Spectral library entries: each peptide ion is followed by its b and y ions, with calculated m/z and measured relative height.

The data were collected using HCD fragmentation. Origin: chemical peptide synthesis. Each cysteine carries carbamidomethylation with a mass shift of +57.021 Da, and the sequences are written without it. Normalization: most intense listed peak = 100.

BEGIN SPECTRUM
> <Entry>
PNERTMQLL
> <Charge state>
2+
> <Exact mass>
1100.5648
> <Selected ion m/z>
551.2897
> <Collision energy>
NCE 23
              m/z (Th)  RelativeIntensity (%)                  label
====================================================================
                132.10                      8                     y1
                212.10                      5                     b2
                245.19                     23                     y2
                341.15                      3                     b3
                373.24                      3                     y3
                429.20                     81                  b7^2+
                485.74                    100                  b8^2+
                497.25                      3                     b4
                729.33                     12                     b6
                761.43                      2                     y6
                857.39                     51                     b7
                890.48                      8                     y7
                970.48                     12                     b8
               1004.52                     10                     y8
END SPECTRUM

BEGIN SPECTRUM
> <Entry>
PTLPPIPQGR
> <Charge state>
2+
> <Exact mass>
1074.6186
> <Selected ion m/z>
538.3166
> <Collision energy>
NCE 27
              m/z (Th)  RelativeIntensity (%)                  label
====================================================================
                199.11                     12                     b2
                312.19                     11                     b3
                334.20                      2                  y6^2+
                382.72                    100                  y7^2+
                409.24                      3                     b4
                439.27                      6                  y8^2+
                457.25                      7                     y4
                619.38                      2                     b6
                667.39                     18                     y6
                764.44                     78                     y7
                877.53                      9                     y8
                978.57                      4                     y9
END SPECTRUM

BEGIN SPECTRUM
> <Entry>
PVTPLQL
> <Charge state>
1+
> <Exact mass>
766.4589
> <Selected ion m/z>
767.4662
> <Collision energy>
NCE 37
              m/z (Th)  RelativeIntensity (%)                  label
====================================================================
                132.10                      9                     y1
                197.13                    100                     b2
                260.16                     51                     y2
                298.18                     59                     b3
                373.24                     10                     y3
                395.23                     21                     b4
                470.30                     36                     y4
                508.31                      5                     b5
                571.34                     10                     y5
END SPECTRUM

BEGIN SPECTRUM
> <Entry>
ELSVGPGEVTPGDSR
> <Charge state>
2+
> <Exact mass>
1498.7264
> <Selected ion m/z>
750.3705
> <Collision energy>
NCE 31
              m/z (Th)  RelativeIntensity (%)                  label
====================================================================
                243.13                     13                     b2
                262.15                     42                     y2
                330.17                     14                     b3
                486.26                      2                     b5
                507.75                     29                 y10^2+
                531.25                     50                     y5
                536.26                     22                 y11^2+
                585.79                      6                 y12^2+
                629.31                      3                 y13^2+
                632.30                     38                     y6
                731.37                     29                     y7
                860.41                     10                     y8
                917.43                     13                     y9
               1014.49                     72                    y10
               1071.51                    100                    y11
               1170.57                     10                    y12
               1257.61                     11                    y13
END SPECTRUM

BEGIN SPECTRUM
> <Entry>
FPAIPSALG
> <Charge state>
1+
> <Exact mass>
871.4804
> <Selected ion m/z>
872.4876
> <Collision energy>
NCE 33
              m/z (Th)  RelativeIntensity (%)                  label
====================================================================
                189.12                      4                     y2
                245.13                     27                     b2
                260.16                      5                     y3
                316.17                    100                     b3
                347.19                      3                     y4
                429.25                     28                     b4
                444.25                     75                     y5
                557.33                      6                     y6
                613.33                      2                     b6
                684.37                      7                     b7
                725.42                      2                     y8
                797.46                      3                     b8
END SPECTRUM